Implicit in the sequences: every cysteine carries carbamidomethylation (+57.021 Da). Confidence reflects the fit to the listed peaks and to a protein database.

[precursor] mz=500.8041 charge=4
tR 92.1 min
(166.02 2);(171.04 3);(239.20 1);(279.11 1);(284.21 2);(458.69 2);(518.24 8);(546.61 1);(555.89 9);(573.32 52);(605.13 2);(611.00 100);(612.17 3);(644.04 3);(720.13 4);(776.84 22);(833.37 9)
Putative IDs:
#1 AVIPIEERKFPKTLVLF 0.90
PTMs: none
Bonds covered: 5 of 16
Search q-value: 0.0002
Taxon: Schizosaccharomyces pombe
Observed mass: 1999.187 Da
Order not shown by the fragments: P4-V15
Marked peaks:
166.02 → y1
171.04 → b2
279.11 → y2
284.21 → b3
573.32 → y14^3
611.00 → y15^3
644.04 → y16^3

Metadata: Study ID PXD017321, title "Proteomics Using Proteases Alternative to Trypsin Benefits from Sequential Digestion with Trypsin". Sample: Schizosaccharomyces pombe OY26. Sample conditions: strain: oy26; material: whole cell lysate; extract: in-gel digest with AspN. The peptides come from proteins digested with Asp-N. Data were collected with CID fragmentation on LTQ Orbitrap Elite. Fragment m/z values are accurate only to about 0.5.